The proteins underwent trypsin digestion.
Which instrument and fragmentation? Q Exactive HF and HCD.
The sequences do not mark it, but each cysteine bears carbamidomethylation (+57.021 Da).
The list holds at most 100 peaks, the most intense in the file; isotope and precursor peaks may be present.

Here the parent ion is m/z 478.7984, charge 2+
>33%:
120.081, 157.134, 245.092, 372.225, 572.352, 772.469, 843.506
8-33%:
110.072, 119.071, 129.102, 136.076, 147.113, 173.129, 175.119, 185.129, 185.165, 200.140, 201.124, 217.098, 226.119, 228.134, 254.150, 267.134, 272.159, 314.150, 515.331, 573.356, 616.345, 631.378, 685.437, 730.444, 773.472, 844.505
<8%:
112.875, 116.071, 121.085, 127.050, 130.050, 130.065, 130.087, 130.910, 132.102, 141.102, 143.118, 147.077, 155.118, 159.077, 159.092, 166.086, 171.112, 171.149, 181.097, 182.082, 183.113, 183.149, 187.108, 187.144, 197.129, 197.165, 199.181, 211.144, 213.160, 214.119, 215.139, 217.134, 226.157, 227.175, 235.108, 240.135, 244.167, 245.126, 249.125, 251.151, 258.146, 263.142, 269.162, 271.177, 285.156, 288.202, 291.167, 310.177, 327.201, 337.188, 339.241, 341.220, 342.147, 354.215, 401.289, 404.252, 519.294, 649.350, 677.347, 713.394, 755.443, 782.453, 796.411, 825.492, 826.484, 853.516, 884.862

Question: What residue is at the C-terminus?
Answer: R (arginine).

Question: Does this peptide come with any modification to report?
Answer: No, none to report.

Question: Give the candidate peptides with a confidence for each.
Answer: LASLGNIIR
Confidence: very strong, 99%
Not ruled out: none found

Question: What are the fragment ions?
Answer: y1 +R (175.119); y2 +I (288.202); y3 +I (401.289); y4 +N (515.331); y5 +G (572.352); y6 +L (685.437); y7 +S (772.469); y8 +A (843.506); b2 +LA (185.129); b3 +S (272.159); y2-NH3 (271.177); y7-NH3 (755.443); y8-H2O (825.492); y8-NH3 (826.484); b3-H2O (254.150); a2 (157.134); a3 (244.167); internal-SLG-H2O (240.135); internal-SLG (258.146); internal-LGN (285.156); internal-NII (341.220); y5 iso1 (573.356); y7 iso1 (773.472); y8 iso1 (844.505)

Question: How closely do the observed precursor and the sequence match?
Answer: Calculation gives m/z 478.7980, hence an error of +0.8 ppm.

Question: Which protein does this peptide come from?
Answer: Heat shock protein homolog SSE1 (SSE1, P32589), residues 631 to 639; the same sequence is also encoded elsewhere (other genes: 1).

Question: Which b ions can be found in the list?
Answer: b2 and b3.